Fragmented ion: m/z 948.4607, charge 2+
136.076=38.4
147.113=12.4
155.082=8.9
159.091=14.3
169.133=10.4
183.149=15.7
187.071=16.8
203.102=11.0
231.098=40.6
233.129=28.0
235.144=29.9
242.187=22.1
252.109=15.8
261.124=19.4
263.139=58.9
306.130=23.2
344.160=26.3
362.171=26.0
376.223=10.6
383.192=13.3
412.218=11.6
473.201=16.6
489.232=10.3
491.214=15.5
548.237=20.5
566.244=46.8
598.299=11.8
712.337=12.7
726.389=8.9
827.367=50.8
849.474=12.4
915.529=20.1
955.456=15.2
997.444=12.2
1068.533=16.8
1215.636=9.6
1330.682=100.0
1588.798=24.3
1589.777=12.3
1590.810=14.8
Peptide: VYLKPNSLWNDPYTEG (high)
Modifications: none
Calculated mass: 1894.9101 Da
Precursor mass error: -1.7 ppm
Intensity explained: 68%
Backbone bonds with an ion: 5 of 15
Species: Flavobacterium johnsoniae
Measured neutral mass: 1894.907 Da
Residues the ladder does not order: V1-Y2, K4-L8, W9-D11, P12-Y13, T14-G16
Peak identities:
136.08 Y immonium
159.09 W immonium
187.07 y2-H2O
203.10 internal TE-CO
231.10 internal TE
233.13 internal PY-CO
235.14 a2
242.19 internal LK
261.12 internal PY
263.14 b2
306.13 y3
344.16 internal PYT-H2O
362.17 internal PYT
376.22 b3
412.22 internal PNSL
491.21 internal PYTE
548.24 y5-H2O
566.24 y5
598.30 internal PNSLW
712.34 internal PNSLWN
915.53 b8
1330.68 b11

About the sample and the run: The sample was obtained from Flavobacterium johnsoniae. Sample conditions: strain: CJ1827 (streptomycin-resistant derivative of ATCC 17061); material: cell lysate; medium: Casitone Yeast Extract (CYE); extract: anti-GFP co-immunoprecipitation after DSSO cross-linking. Peptides were generated by digestion with trypsin. Spectrometer: Q Exactive Plus. Fragments with a clear isotope pattern were recalculated as singly charged ions.